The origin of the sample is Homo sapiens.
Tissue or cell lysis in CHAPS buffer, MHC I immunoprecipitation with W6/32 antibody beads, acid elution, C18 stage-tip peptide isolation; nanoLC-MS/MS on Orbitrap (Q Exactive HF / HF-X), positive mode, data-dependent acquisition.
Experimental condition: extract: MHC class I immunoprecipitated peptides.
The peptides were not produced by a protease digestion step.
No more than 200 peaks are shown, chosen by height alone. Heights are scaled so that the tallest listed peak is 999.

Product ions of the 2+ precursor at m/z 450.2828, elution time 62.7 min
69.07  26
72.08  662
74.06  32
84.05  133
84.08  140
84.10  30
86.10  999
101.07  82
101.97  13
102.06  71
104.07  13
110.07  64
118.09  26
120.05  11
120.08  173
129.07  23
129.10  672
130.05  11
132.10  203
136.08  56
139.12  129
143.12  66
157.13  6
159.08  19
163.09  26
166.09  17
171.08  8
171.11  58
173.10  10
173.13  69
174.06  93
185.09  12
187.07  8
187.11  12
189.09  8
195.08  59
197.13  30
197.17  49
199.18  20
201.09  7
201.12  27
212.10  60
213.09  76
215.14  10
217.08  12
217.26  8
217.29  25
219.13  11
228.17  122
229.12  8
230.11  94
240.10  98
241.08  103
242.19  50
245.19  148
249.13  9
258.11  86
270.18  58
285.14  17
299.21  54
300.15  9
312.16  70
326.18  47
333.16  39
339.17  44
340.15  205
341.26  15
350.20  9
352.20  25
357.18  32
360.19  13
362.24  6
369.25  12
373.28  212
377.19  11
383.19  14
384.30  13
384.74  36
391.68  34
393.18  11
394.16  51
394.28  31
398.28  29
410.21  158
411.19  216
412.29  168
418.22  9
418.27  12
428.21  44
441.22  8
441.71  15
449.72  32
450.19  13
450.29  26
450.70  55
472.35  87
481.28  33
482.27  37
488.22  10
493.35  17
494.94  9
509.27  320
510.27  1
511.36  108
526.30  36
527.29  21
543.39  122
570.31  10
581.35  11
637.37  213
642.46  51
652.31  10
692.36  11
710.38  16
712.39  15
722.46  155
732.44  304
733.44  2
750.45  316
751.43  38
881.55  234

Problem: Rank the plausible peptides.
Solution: QEVAVKII (confident)

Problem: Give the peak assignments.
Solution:
72.08,immonium V
84.05,immonium E-18
84.08,immonium K-17
86.10,immonium L/I
101.07,a(1)
102.06,immonium E
132.10,y(1)
143.12,int(VA-28)
171.11,int(VA)
201.12,int(EV-28)
228.17,int(VK)
229.12,int(EV)
230.11,a(2)
240.10,b(2)-18
241.08,b(2)-17
242.19,int(KI)
245.19,y(2)
258.11,b(2)
270.18,int(VAV)
299.21,int(AVK)
300.15,int(EVA)
339.17,b(3)-18
340.15,b(3)-17
341.26,int(VKI)
357.18,b(3)
373.28,y(3)
384.74,b(7)^2
398.28,int(VAVK)
410.21,b(4)-18
411.19,b(4)-17
412.29,int(AVKI)
450.29,prec^2
472.35,y(4)
509.27,b(5)-18
527.29,b(5)
543.39,y(5)
637.37,b(6)-18
642.46,y(6)
750.45,b(7)-18
751.43,b(7)-17

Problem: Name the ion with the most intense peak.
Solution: At m/z 86.10 the ion is immonium L/I, which denotes the immonium ion of leucine or isoleucine.

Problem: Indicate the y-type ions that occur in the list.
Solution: y1, y2, y3, y4, y5 and y6.